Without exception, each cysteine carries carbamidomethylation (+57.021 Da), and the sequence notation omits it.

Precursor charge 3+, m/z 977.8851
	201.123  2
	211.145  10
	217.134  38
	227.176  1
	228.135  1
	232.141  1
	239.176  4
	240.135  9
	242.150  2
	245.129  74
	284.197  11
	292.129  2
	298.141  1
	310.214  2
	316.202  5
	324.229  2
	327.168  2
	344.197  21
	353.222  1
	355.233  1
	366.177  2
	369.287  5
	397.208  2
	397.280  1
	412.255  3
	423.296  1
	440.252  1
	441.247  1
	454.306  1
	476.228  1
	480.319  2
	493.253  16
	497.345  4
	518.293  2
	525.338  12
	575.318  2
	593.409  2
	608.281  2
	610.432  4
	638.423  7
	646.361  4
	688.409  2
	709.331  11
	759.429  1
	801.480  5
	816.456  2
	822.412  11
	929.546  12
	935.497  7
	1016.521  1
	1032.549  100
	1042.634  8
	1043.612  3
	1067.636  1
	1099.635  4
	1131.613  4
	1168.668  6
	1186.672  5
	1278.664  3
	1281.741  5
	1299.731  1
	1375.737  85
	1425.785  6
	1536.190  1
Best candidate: LGLLGALYQIGSIGSIPFVPLLTDNFGR (99%)
Modified residues: none | Formula: C138H219N33O37 | Error: +2.2 ppm | Intensity explained: 89% | Cleavages seen: 20 of 27 | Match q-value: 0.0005 | Precursor neutral mass: 2930.633 Da | Order not fixed by the main ion series: L1-L3, I13-I16, N25-F26, G27-R28
Ion assignments:
	201.123  2 "int. SI"
	211.145  10 "int. IP"
	217.134  38 "int. PF-CO"
	227.176  1 "int. LL"
	228.135  1 "n/a"
	232.141  1 "y2"
	239.176  4 "n/a"
	240.135  9 "n/a"
	242.150  2 "int. QI"
	245.129  74 "int. PF"
	284.197  11 "b3"
	292.129  2 "int. YQ"
	298.141  1 "n/a"
	310.214  2 "int. VPL"
	316.202  5 "n/a"
	324.229  2 "int. PLL"
	327.168  2 "n/a"
	344.197  21 "int. PFV"
	353.222  1 "n/a"
	355.233  1 "int. LLGA"
	366.177  2 "n/a"
	369.287  5 "a4"
	397.208  2 "n/a"
	397.280  1 "b4"
	412.255  3 "n/a"
	423.296  1 "int. VPLL"
	440.252  1 "n/a"
	441.247  1 "int. PFVP"
	454.306  1 "b5"
	476.228  1 "y4-NH3"
	480.319  2 "n/a"
	493.253  16 "y4"
	497.345  4 "a6"
	518.293  2 "n/a"
	525.338  12 "b6"
	575.318  2 "n/a"
	593.409  2 "n/a"
	608.281  2 "y5"
	610.432  4 "a7"
	638.423  7 "b7"
	646.361  4 "n/a"
	688.409  2 "n/a"
	709.331  11 "y6"
	759.429  1 "n/a"
	801.480  5 "b8"
	816.456  2 "n/a"
	822.412  11 "y7"
	929.546  12 "b9"
	935.497  7 "y8"
	1016.521  1 "n/a"
	1032.549  100 "y9"
	1042.634  8 "b10"
	1043.612  3 "n/a"
	1067.636  1 "n/a"
	1099.635  4 "b11"
	1131.613  4 "y10"
	1168.668  6 "b12-H2O"
	1186.672  5 "b12"
	1278.664  3 "y11"
	1281.741  5 "b13-H2O"
	1299.731  1 "n/a"
	1375.737  85 "y12"
	1425.785  6 "n/a"
	1536.190  1 "n/a"

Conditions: This one is from Sordaria macrospora. Sample details: material: mycelium, biotin affinity-enriched proteins; medium: Biomalt maize medium. Proteolytic enzyme: trypsin. The spectra were recorded on Q Exactive HF. Processing: isotope clusters collapsed and converted to charge 1; other peaks left as measured.